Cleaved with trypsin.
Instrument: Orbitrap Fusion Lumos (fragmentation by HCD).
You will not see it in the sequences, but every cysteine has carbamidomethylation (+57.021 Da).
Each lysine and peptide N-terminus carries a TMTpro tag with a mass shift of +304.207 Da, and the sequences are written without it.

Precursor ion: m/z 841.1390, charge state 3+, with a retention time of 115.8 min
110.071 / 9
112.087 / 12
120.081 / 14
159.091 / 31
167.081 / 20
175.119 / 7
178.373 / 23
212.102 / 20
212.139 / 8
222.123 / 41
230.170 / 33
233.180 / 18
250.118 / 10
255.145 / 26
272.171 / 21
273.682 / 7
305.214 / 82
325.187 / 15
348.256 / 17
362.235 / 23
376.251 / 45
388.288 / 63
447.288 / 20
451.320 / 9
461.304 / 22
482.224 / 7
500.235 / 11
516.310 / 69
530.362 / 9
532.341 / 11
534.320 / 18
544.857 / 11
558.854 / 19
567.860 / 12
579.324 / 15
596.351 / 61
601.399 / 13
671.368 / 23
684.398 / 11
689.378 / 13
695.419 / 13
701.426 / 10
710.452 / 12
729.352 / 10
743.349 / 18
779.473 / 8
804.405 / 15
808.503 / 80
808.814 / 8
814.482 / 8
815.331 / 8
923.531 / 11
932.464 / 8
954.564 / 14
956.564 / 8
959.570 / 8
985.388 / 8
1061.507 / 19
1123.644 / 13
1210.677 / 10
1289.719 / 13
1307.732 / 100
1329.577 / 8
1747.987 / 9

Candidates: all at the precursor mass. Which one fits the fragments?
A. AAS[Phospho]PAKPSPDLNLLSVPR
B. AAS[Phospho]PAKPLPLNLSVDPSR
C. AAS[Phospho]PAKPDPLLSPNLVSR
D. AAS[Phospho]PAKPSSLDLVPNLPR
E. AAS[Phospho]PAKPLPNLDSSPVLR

AAS[Phospho]PAKPSSLDLVPNLPR, candidate D. Looking at matched b and y ions, we get 8 for A, 6 for B, 6 for C, 12 for D and 6 for E.

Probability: 99%
Fragment assignments:
| m/z | ion |
|---|---|
| 112.087 | R-NH3 immonium |
| 175.119 | y1 |
| 212.102 | PN internal |
| 255.145 | y2-NH3 |
| 272.171 | y2 |
| 305.214 | tag ion |
| 325.187 | PNL internal |
| 348.256 | a1 |
| 376.251 | b1 |
| 447.288 | b2 |
| 500.235 | PSSLD internal |
| 516.310 | b3-H3PO4 |
| 530.362 | KP internal |
| 558.854 | b6-H3PO4++ |
| 579.324 | y5-NH3 |
| 596.351 | y5 |
| 601.399 | PAK internal |
| 684.398 | b5-H3PO4 |
| 695.419 | y6 |
| 808.503 | y7 |
| 923.531 | y8 |
| 954.564 | y15++ |
| 1123.644 | y10 |
| 1210.677 | y11 |
| 1289.719 | y12-H2O |
| 1307.732 | y12 |